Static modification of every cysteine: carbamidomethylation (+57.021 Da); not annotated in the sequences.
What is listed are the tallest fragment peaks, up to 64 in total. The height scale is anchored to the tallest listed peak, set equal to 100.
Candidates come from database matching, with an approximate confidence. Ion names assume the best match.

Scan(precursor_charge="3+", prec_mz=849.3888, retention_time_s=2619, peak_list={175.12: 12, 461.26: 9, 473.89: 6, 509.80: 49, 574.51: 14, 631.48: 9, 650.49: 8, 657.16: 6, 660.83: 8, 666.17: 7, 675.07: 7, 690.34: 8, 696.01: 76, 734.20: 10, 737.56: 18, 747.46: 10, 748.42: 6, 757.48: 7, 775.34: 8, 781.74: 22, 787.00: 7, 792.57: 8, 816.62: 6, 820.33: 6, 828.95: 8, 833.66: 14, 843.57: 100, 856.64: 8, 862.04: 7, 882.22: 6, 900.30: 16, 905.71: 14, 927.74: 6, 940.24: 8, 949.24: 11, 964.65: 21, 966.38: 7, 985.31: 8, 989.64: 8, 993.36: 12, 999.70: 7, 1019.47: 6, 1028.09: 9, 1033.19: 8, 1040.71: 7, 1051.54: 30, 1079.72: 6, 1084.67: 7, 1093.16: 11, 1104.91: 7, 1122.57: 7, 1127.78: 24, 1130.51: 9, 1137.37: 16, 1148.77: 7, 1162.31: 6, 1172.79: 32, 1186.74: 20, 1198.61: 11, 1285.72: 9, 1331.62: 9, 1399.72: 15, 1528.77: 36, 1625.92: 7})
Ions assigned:
843.57 precursor-H2O³⁺
696.01 y18³⁺
509.80 b9²⁺
1528.77 y14
1051.54 y10
964.65 y9
1186.74 b22²⁺
737.56 y7
900.30 y16²⁺
1137.37 b21²⁺
1399.72 y13
905.71 b16²⁺
574.51 b10²⁺
175.12 y1
949.24 b17²⁺
1198.61 y11
747.46 b7
734.20 y19³⁺
631.48 b11²⁺
1130.51 b10-NH3
1285.72 y12
650.49 y6
675.07 b12²⁺
999.70 b18²⁺
787.00 y21³⁺
1084.67 b20-H2O²⁺
Best hit: GMSADRERDENSFSLNSTTSSVR
Estimated confidence: 99%
Molecular formula: C100H164N34O42S; Precursor error: -0.7 ppm; Backbone bonds with an ion: 15 of 22; Source protein: Microtubule-associated protein (MAP2, A0A6J0SJ26); Protein positions: 1675-1697; Order not fixed by the main ion series: G1-M2, S3-A4, R6-E7, R8-D9, L15-N16, T19-S21

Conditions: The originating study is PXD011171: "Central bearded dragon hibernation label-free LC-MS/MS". Species of origin: Pogona vitticeps. The proteins underwent trypsin digestion. Acquisition was done on Orbitrap Fusion Lumos. MS2 resolution: low (0.5 m/z tolerance).